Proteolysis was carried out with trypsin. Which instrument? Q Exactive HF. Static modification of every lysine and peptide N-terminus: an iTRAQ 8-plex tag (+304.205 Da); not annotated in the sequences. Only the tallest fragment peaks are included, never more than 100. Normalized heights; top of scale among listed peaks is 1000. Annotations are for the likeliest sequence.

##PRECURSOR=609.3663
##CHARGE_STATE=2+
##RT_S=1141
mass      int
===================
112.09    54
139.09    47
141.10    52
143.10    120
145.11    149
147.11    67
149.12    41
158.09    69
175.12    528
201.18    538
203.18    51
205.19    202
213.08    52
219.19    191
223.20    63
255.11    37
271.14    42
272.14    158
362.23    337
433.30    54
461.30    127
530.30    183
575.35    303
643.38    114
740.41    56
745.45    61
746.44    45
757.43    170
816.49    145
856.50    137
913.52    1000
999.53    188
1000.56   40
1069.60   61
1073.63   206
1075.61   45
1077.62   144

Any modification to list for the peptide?
No, nothing to report.

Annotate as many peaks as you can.
175.12 y1; 530.30 y5; 643.38 y6; 757.43 y7; 856.50 y8; 362.23 b1; 461.30 b2; 575.35 b3; 745.45 b5; 816.49 b6; 158.09 y1-NH3; 272.14 y2-NH3; 740.41 y7-NH3; 433.30 a2; 112.09 immonium R-NH3

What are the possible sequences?
GVNIGALNR (99%)